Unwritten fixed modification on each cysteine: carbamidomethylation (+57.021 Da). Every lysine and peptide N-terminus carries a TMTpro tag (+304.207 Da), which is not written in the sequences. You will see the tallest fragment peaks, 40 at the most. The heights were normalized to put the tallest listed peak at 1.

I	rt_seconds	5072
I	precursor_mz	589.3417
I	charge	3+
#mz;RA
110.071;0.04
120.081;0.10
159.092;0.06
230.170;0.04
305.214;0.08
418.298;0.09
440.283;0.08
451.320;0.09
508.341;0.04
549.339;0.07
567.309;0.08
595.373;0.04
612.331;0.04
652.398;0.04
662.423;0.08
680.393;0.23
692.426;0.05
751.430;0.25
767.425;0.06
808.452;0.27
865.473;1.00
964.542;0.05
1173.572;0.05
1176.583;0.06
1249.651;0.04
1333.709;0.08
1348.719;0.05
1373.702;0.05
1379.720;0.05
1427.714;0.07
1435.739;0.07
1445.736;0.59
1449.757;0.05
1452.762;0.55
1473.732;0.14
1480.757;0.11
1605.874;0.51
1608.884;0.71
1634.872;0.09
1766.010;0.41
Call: none found

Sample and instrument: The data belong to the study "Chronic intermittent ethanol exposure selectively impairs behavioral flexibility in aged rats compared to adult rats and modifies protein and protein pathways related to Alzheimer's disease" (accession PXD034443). The origin of the sample is Rattus norvegicus. The protease used was trypsin. The mass spectrometer used for acquisition was Q Exactive HF.